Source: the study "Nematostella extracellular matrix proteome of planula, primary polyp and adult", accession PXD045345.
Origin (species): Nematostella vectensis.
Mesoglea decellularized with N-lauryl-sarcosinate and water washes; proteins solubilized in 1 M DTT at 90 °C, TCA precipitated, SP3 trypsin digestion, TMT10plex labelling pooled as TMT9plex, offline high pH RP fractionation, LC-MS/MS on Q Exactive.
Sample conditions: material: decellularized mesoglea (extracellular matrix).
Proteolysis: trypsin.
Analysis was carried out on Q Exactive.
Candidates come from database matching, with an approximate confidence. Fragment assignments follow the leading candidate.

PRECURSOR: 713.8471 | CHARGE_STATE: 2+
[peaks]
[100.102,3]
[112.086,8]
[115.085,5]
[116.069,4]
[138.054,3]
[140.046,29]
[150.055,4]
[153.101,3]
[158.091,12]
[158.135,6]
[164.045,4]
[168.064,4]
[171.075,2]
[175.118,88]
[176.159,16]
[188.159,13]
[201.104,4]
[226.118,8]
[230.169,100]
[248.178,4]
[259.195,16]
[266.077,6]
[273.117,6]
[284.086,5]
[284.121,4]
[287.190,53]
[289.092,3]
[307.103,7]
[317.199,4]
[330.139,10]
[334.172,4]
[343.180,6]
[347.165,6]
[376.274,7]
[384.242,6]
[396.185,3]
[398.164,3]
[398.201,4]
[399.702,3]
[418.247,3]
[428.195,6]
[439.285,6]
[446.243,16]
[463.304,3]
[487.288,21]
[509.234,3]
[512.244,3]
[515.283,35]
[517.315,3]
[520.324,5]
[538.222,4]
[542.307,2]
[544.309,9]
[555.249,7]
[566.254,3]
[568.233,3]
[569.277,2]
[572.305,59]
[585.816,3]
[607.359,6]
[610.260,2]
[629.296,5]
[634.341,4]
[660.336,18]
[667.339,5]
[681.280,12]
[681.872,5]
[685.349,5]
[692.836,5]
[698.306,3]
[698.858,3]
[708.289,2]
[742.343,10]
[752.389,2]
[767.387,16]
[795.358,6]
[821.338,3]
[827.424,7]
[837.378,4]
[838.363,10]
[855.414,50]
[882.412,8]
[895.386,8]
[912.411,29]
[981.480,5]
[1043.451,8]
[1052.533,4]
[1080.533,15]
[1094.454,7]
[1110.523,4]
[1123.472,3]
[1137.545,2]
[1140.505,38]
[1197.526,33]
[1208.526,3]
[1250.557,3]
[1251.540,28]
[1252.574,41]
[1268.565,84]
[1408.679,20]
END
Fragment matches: 175.12 [y(1) +R], 347.17 [y(3) +GD], 629.30 [y(6) +GPQ], 742.34 [y(7) +P(ox)], 428.20 [y(8)(2+) +P(ox)], 912.41 [y(9) +G], 1043.45 [y(10) +M], 1140.51 [y(11) +P], 287.19 [b(1) +(tmt)-G], 384.24 [b(2) +P], 515.28 [b(3) +M], 572.31 [b(4) +G], 685.35 [b(5) +P(ox)], 855.41 [b(7) +P(ox)G], 1080.53 [b(9) +PQ], 1137.55 [b(10) +G], 1252.57 [b(11) +D], 158.09 [y(1)-NH3], 273.12 [y(2)-NH3], 330.14 [y(3)-NH3], 555.25 [y(5)-NH3], 837.38 [y(8)-H2O], 838.36 [y(8)-NH3], 895.39 [y(9)-NH3], 1123.47 [y(11)-NH3], 667.34 [b(5)-H2O], 259.20 [a(1)], 487.29 [a(3)], 544.31 [a(4)], 827.42 [a(7)], 1052.53 [a(9)], 171.08 [int(GP(ox))], 226.12 [int(PQ)], 284.12 [int(GP(ox)P(ox))], 396.19 [int(P(ox)GPQ)], 398.16 [int(PQGD)], 509.23 [int(P(ox)P(ox)GPQ)], 566.25 [int(P(ox)P(ox)GPQG)], 568.23 [int(P(ox)GPQGD)], 112.09 [imm. R-NH3], 230.17 [tag ion]
ID: (tmt)-GPMGP(ox)P(ox)GPQGDR
Estimated confidence: fairly high
PTMs: a TMT 6/10/11-plex tag on the N-terminus, oxidation on P5 and oxidation on P6
Calculated monoisotopic mass: 1425.6874 Da
Matched intensity: 60%
Cleavages seen: 10 of 11
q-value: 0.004
Taxon: Nematostella vectensis
Observed mass: 1425.680 Da
Order not shown by the fragments: P8-Q9